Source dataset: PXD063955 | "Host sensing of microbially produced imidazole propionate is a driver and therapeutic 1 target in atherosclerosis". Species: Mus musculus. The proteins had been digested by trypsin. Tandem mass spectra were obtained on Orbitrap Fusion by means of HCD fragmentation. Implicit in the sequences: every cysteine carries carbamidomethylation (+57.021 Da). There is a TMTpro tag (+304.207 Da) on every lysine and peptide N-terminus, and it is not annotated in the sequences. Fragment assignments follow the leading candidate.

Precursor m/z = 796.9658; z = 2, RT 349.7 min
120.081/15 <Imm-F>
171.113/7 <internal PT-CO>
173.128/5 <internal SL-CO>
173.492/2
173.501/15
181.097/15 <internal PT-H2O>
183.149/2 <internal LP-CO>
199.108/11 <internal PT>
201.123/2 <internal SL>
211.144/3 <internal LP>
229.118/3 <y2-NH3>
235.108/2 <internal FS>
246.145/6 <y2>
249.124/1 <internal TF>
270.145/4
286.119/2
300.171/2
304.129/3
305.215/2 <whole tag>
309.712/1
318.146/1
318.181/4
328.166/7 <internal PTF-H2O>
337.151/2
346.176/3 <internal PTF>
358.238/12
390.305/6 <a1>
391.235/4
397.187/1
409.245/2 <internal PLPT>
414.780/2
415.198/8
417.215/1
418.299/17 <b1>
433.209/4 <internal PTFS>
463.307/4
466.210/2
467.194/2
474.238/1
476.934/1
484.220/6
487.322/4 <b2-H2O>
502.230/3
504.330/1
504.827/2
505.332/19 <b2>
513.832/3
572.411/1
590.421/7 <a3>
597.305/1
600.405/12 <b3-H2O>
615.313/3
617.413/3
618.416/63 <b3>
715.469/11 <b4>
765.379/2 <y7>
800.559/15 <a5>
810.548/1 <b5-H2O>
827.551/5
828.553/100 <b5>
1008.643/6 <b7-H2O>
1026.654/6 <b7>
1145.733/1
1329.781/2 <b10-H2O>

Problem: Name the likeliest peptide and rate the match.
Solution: ISLPLPTFSSLN
Estimated confidence: 0.99
Not ruled out: nothing close

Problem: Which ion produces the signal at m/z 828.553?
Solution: The peak at m/z 828.553 is the ion b5, which here means the first 5 residues (ISLPL), charge 1+.

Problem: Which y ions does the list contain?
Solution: y2 and y7.